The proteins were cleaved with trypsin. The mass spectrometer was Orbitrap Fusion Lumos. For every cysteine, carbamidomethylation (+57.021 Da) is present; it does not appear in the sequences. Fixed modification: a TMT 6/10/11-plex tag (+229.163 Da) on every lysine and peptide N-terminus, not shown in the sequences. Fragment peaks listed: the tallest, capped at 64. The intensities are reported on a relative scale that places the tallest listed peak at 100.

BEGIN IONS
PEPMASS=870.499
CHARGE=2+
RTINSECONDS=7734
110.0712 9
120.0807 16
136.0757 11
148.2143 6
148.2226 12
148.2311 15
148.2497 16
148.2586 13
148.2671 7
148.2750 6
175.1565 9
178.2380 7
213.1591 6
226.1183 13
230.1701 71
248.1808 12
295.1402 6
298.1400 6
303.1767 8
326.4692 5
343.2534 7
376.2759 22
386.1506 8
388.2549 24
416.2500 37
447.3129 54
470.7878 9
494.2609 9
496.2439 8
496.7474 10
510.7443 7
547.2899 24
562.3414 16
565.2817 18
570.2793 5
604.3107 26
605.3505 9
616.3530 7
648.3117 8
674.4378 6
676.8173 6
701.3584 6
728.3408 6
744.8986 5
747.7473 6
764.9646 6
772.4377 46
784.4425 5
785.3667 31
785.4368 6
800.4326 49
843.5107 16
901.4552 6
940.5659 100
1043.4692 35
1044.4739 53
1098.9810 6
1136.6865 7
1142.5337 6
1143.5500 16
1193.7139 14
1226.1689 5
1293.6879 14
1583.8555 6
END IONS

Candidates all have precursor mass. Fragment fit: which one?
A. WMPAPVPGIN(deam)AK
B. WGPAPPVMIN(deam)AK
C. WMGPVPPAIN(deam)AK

Final answer: C, WMGPVPPAIN(deam)AK.

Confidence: 0.99
Explained peaks: 230.1701 -> cleaved tag | 376.2759 -> y1+ | 388.2549 -> a1+ | 416.2500 -> b1+ | 447.3129 -> y2+ | 470.7878 -> y7++ | 494.2609 -> internal-PPAIN(deam) | 547.2899 -> b2+ | 562.3414 -> y3+ | 604.3107 -> b3+ | 701.3584 -> b4+ | 772.4377 -> a5+ | 800.4326 -> b5+ | 843.5107 -> y6+ | 940.5659 -> y7+ | 1136.6865 -> y9+ | 1193.7139 -> y10+ | 1293.6879 -> b10+